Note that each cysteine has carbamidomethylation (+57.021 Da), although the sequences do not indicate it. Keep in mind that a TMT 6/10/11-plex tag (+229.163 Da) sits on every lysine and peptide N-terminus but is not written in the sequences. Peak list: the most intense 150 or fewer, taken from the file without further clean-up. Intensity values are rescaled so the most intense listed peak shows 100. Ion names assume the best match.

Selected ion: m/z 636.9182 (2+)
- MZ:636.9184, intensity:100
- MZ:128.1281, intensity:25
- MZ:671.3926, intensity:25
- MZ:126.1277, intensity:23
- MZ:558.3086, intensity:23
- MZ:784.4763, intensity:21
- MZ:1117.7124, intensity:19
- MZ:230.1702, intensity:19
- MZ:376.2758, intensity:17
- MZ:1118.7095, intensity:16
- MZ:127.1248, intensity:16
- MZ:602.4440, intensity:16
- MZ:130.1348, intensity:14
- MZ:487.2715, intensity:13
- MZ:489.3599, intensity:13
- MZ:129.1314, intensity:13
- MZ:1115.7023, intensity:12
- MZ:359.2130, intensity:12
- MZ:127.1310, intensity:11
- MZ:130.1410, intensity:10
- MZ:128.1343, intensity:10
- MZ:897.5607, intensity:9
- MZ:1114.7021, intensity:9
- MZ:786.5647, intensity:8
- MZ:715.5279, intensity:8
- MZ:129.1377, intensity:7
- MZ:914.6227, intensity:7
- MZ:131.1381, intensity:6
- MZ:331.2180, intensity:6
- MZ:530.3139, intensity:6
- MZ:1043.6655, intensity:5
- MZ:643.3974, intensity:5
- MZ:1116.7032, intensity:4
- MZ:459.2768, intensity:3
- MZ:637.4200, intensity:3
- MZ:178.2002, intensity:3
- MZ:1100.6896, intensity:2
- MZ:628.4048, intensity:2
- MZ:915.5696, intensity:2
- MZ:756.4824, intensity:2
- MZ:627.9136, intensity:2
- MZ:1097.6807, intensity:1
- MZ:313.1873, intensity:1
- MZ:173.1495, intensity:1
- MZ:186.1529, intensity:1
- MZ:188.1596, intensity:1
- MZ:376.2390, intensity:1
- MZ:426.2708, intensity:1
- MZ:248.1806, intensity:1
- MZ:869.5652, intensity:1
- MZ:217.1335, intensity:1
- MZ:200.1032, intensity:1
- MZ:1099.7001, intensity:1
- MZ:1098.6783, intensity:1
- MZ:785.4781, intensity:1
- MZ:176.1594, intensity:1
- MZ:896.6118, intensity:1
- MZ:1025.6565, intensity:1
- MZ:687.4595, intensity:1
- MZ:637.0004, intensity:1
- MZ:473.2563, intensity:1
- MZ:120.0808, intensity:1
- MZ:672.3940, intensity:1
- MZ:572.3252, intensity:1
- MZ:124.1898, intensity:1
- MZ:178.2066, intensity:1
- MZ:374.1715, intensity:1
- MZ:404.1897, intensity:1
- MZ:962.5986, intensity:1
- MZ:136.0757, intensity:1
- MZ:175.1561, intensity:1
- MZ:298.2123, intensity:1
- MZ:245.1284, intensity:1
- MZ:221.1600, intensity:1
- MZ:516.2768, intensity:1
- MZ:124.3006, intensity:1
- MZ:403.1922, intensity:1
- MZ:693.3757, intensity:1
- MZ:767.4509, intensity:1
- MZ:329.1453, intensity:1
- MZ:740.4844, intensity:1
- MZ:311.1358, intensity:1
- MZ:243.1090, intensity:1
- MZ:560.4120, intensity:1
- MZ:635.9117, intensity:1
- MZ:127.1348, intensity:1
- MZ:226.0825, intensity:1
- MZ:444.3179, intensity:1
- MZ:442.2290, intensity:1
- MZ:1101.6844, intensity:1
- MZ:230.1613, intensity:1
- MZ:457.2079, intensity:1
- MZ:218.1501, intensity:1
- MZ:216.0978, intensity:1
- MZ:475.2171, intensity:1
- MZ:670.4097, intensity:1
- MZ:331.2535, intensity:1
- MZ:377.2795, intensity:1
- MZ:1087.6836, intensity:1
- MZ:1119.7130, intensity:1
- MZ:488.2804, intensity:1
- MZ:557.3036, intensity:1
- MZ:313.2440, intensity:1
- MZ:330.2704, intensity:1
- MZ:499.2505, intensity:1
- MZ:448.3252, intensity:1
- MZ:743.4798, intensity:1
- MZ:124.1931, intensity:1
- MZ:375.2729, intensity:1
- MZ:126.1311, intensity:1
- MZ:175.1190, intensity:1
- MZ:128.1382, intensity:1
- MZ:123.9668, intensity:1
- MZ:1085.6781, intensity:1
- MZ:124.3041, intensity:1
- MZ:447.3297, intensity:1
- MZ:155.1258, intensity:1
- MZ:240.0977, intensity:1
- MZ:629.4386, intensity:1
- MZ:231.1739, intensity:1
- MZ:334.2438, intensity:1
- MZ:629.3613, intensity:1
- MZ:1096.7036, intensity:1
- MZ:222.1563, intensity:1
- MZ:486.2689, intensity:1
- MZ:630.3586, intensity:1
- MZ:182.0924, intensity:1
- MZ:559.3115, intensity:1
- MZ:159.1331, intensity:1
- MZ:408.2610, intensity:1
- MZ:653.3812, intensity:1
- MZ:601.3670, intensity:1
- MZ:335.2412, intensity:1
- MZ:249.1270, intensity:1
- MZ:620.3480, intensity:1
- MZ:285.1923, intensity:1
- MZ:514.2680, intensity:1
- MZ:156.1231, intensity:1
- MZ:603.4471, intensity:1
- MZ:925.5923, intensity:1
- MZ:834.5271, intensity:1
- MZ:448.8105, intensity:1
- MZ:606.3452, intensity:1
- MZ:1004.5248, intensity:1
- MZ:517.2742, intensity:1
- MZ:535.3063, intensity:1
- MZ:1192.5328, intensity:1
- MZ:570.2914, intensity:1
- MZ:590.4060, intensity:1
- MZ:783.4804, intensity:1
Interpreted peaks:
m/z 376.28: y1 +K
m/z 489.36: y2 +L
m/z 602.44: y3 +L
m/z 715.53: y4 +I
m/z 786.56: y5 +A
m/z 914.62: y6 +Q
m/z 359.21: b1 +E
m/z 487.27: b2 +Q
m/z 558.31: b3 +A
m/z 671.39: b4 +I
m/z 784.48: b5 +L
m/z 897.56: b6 +L
m/z 653.38: b4-H2O
m/z 767.45: b5-NH3
m/z 331.22: a1
m/z 459.28: a2
m/z 530.31: a3
m/z 643.40: a4
m/z 756.48: a5
m/z 869.57: a6
m/z 627.91: p-H2O²⁺
m/z 628.40: p-NH3²⁺
m/z 636.92: p²⁺
m/z 200.10: internal QA
m/z 298.21: internal AIL
m/z 313.19: internal QAI
m/z 426.27: internal QAIL
m/z 230.17: cleaved tag
m/z 126.13: tag reporter
m/z 126.13: tag reporter
m/z 127.12: tag reporter
m/z 127.13: tag reporter
m/z 127.13: tag reporter
m/z 128.13: tag reporter
m/z 128.13: tag reporter
m/z 128.14: tag reporter
m/z 129.13: tag reporter
m/z 129.14: tag reporter
m/z 130.13: tag reporter
m/z 130.14: tag reporter
m/z 131.14: tag reporter
m/z 231.17: cleaved tag 13C
m/z 377.28: y1 13C
m/z 559.31: b3 13C
m/z 603.45: y3 13C
m/z 637.42: p²⁺ 13C
m/z 672.39: b4 13C
m/z 785.48: b5 13C
Candidate: EQAILLK
Chance of being right: 0.98
Runners-up: nothing close
Mods: only the fixed ones
Molecular formula: C53[13C]8H107N11[15N]2O15
Calculated monoisotopic mass: 1271.8219 Da
Explained intensity: 80%
Bond coverage: 6 of 6
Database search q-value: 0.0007
Residues the ladder does not order: none

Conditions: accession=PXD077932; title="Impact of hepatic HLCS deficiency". Sample: Mus musculus. Recorded for this sample: run type: fraction series; material: liver; genotype: Hlcs floxed; time: 24 h fasted; tmt mix: eGFP-injected control and iCre-injected Hlcs liver knockout; fraction: 6. The protein sample was treated with trypsin for digestion. Acquired on Orbitrap Fusion Lumos with HCD.